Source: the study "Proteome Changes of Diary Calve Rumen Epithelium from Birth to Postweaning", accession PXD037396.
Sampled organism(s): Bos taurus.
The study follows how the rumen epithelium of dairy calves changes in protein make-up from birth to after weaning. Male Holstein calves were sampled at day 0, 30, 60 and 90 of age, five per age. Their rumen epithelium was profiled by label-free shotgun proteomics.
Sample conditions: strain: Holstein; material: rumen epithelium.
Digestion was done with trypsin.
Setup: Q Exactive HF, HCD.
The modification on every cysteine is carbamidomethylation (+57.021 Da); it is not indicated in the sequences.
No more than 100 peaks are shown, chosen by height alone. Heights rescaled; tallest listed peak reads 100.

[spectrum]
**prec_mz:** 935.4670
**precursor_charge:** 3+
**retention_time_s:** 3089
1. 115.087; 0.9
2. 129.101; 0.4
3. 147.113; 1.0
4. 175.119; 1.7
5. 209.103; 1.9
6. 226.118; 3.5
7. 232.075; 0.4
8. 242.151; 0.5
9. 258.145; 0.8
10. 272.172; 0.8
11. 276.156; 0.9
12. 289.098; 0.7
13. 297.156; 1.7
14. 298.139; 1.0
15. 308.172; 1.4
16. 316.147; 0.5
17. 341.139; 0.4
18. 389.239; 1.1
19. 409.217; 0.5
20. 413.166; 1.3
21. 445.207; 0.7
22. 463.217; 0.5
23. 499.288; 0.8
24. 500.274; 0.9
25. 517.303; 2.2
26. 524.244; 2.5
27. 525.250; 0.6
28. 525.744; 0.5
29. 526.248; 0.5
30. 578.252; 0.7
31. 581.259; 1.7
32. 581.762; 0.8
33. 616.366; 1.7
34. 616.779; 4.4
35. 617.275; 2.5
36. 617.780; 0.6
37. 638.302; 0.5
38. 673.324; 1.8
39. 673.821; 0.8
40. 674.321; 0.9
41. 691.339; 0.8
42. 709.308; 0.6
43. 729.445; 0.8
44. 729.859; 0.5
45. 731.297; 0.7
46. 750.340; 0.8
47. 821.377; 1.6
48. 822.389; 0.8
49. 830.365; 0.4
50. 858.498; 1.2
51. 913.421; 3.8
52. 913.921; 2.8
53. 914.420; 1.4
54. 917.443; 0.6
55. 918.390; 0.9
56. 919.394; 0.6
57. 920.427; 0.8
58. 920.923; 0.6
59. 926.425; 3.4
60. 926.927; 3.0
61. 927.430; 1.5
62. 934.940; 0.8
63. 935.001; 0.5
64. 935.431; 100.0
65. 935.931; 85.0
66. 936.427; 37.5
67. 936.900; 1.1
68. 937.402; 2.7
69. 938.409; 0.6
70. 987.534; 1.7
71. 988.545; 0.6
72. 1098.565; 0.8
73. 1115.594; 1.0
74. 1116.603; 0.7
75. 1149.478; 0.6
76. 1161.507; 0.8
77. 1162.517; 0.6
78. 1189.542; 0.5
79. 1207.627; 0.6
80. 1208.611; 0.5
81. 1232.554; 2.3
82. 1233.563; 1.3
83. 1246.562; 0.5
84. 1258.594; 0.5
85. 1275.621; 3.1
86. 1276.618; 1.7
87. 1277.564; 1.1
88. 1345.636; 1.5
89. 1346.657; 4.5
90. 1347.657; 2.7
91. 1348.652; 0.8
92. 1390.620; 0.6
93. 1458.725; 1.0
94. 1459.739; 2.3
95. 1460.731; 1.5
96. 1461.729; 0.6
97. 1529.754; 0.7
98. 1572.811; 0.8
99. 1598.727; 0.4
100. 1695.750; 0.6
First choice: AHVTDPEADPQALLACQEELVQLEK
Probability: 99%
Formula: C120H194N32O43S
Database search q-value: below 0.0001
Neutral mass: 2803.379 Da
Residues whose order the peaks leave open: A1-H2, P6-E7, D9-Q11
Annotated peaks:
1346.657 y11
616.779 b12(2+)
226.118 int PQ
1275.621 y10
1347.657 y11 iso1
524.244 b5
1459.739 y12
1232.554 b12
517.303 y4
209.103 b2
673.324 b13(2+)
581.259 b11(2+)
987.534 y8
297.156 int PQA
1276.618 y10 iso1
616.366 y5
821.377 b8
1345.636 b13
1460.731 y12 iso1
308.172 b3
413.166 int DPEA
1233.563 b12 iso1
858.498 y7
389.239 y3
147.113 y1
298.139 int PEA
1458.725 b14
1115.594 y9
918.390 b9-H2O
500.274 y4-NH3
276.156 y2
674.321 b13(2+) iso2
729.445 y6
258.145 y2-H2O
1098.565 y9-NH3
499.288 y4-H2O
1161.507 b11
673.821 b13(2+) iso1
750.340 b7
581.762 b11(2+) iso1
1348.652 y11 iso2
1572.811 y13
1116.603 y9 iso1
1529.754 b15
289.098 int CQ
988.545 y8 iso1
525.250 b5 iso1
919.394 b9-H2O iso1
1461.729 y12 iso2
1162.517 b11 iso1
729.859 b14(2+)
316.147 int VTD
242.151 int QL
409.217 b4
1258.594 y10-NH3
129.101 y1-H2O
232.075 int AC